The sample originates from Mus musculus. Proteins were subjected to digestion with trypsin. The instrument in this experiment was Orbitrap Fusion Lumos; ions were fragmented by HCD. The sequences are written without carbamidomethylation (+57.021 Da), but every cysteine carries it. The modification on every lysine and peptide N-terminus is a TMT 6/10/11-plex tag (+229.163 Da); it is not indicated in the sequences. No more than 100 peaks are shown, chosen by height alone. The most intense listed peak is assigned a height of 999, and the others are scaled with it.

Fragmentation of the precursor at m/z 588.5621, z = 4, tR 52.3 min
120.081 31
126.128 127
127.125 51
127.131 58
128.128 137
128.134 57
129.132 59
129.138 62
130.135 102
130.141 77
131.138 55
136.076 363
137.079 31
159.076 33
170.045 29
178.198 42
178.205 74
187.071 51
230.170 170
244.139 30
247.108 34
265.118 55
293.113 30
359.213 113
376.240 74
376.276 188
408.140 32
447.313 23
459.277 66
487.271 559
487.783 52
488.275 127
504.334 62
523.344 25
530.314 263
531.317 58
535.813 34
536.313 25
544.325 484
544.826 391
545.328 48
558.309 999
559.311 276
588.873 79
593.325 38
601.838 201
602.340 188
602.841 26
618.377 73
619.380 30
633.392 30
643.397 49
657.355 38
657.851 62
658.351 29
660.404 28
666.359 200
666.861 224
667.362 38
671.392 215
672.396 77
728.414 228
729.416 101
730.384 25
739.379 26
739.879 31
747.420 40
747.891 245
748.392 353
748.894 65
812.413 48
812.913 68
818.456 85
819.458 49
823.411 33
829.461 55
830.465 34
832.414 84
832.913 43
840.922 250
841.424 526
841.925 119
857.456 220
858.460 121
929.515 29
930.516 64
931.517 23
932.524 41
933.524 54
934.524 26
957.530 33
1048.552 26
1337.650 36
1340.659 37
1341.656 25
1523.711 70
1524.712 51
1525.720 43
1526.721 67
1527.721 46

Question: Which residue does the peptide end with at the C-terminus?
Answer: Lysine, i.e. K.

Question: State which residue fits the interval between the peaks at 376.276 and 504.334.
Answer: That is a gap of 128.058, so it matches glutamine (Q) (residue mass 128.059).

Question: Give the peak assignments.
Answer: 126.128 (reporter), 127.125 (reporter), 127.131 (reporter), 128.128 (reporter), 128.134 (reporter), 129.132 (reporter), 129.138 (reporter), 130.135 (reporter), 130.141 (reporter), 131.138 (reporter), 136.076 (imm. Y), 137.079 (imm. Y+i), 159.076 (GE-28 internal), 187.071 (GE internal), 230.170 (intact tag), 265.118 (EY-28 internal), 293.113 (EY internal), 359.213 (b1), 376.276 (y1), 408.140 (YED internal), 459.277 (a2), 487.271 (b2), 487.783 (y6(2+)), 488.275 (b2+i), 504.334 (y2), 530.314 (a3), 531.317 (a3+i), 535.813 (y7-17(2+)), 536.313 (y7-17(2+)+i), 544.325 (y7(2+)), 544.826 (y7(2+)+i), 545.328 (y7(2+)+2i), 558.309 (b3), 559.311 (b3+i), 593.325 (y8-17(2+)), 601.838 (y8(2+)), 602.340 (y8(2+)+i), 602.841 (y8(2+)+2i), 618.377 (y3), 619.380 (y3+i), 643.397 (a4), 657.355 (y9-18(2+)), 657.851 (y9-17(2+)), 658.351 (y9-17(2+)+i), 666.359 (y9(2+)), 666.861 (y9(2+)+i), 667.362 (y9(2+)+2i), 671.392 (b4), 672.396 (b4+i), 728.414 (b5), 729.416 (b5+i), 739.379 (y10-17(2+)), 739.879 (y10-17(2+)+i), 747.420 (y4), 747.891 (y10(2+)), 748.392 (y10(2+)+i), 748.894 (y10(2+)+2i), 812.413 (y11(2+)), 812.913 (y11(2+)+i), 818.456 (y5), 819.458 (y5+i), 829.461 (a6), 830.465 (a6+i), 832.414 (y12-17(2+)), 832.913 (y12-17(2+)+i), 840.922 (y12(2+)), 857.456 (b6), 858.460 (b6+i), 957.530 (y6-17)

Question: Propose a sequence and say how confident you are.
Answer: EQAIGEYEDLRAENQK (confident, 99%)

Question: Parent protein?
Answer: Shootin-1 (Shtn1, Q8K2Q9), residues 18 to 33.

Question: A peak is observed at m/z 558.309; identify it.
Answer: The ion at m/z 558.309 is b3, corresponding to the first 3 residues (EQA), charge 1+.

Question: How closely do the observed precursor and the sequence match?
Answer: m/z (calc) = 588.5615; error = +1.0 ppm.

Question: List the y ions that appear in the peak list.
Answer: y1, y2, y3, y4, y5, y6, y7, y8, y9, y10, y11 and y12.